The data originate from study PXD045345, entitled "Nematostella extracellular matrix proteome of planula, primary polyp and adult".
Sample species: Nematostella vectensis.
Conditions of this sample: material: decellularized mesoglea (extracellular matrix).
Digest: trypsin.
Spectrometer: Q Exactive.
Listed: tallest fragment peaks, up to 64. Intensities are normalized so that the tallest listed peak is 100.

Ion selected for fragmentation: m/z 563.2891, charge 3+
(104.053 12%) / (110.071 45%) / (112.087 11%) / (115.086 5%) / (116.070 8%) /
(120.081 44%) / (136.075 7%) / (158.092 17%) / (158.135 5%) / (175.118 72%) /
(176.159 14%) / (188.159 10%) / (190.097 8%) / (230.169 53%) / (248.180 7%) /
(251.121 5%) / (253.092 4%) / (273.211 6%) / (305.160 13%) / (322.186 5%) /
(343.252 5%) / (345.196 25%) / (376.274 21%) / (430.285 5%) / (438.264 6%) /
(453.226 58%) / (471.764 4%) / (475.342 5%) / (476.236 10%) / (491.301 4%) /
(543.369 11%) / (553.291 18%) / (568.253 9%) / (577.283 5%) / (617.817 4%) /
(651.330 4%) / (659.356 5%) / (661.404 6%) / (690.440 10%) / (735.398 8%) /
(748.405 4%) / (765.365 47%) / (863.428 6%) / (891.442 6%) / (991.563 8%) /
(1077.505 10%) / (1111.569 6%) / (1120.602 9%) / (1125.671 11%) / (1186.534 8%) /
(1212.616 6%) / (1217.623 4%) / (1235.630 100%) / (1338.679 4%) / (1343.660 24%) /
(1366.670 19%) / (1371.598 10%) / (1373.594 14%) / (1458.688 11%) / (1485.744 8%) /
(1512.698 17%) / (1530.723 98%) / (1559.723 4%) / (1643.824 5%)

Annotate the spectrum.
175.12 = y_1 +R; 322.19 = y_2 +F; 453.23 = y_3 +M; 568.25 = y_4 +D; 1111.57 = y_7 +GK(+229.16)E; 1212.62 = y_8 +T; 1343.66 = y_9 +M; 345.20 = b_1 +(+229.16)-D; 476.24 = b_2 +M; 577.28 = b_3 +T; 991.56 = b_5 +GK(+229.16); 1120.60 = b_6 +E; 1235.63 = b_7 +D; 1366.67 = b_8 +M; 158.09 = y_1-NH3; 305.16 = y_2-NH3; 1217.62 = b_7-H2O; 1338.68 = a_8; 659.36 = int. GK(+229.16)ED; 104.05 = immonium M; 112.09 = immonium R-NH3; 120.08 = immonium F; 230.17 = intact tag

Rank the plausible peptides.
{"(+229.16)-DMTGK(+229.16)EDMFR": 0.99}

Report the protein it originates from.
Coatomer subunit gamma (NEMVEDRAFT_v1g186367, A7S6Q5), residues 112 to 121.

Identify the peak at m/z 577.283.
m/z 577.283 is assigned as b_3, that is, the first 3 residues (DMT), charge 1+.